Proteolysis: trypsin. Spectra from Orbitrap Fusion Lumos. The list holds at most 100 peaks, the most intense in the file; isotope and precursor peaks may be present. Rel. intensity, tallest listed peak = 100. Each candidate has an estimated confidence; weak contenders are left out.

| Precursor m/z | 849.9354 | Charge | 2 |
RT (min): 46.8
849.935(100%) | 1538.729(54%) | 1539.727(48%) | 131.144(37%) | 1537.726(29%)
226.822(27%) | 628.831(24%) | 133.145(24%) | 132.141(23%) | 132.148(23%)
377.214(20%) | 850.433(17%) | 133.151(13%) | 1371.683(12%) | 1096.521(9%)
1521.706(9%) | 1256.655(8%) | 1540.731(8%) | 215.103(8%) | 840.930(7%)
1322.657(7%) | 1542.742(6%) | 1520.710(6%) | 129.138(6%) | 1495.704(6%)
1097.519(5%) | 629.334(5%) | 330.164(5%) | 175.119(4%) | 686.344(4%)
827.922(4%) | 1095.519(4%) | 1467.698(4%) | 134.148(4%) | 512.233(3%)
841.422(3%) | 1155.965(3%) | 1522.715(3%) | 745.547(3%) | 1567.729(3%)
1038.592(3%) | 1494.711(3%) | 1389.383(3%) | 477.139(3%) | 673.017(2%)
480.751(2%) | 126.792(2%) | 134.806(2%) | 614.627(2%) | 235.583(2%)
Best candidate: (+42.01)-ATIDSMNK(+304.21)DTTR
Assignment confidence: secure, 99%
Modifications: acetylation on the N-terminus and a TMTpro tag on K8
Formula: C63[13C]7H120N18[15N]2O26S
Monoisotopic mass: 1697.8579 Da
Precursor mass error: -1.0 ppm
Backbone bonds with an ion: 6 of 11
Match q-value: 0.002
Marked peaks: 849.94 (prec++) | 131.14 (tag reporter) | 628.83 (y_8++) | 133.15 (tag reporter) | 132.14 (tag reporter) | 132.15 (tag reporter) | 377.21 (y_3+) | 850.43 (prec++ isotope) | 133.15 (tag reporter) | 1371.68 (y_9+) | 1256.66 (y_8+) | 215.10 (b_2+) | 840.93 (prec-H2O++) | 1322.66 (b_9+) | 129.14 (tag reporter) | 629.33 (y_8++ isotope) | 330.16 (int TID) | 175.12 (y_1+) | 686.34 (y_9++) | 134.15 (tag reporter) | 512.23 (b_5-H2O+) | 1038.59 (y_6+)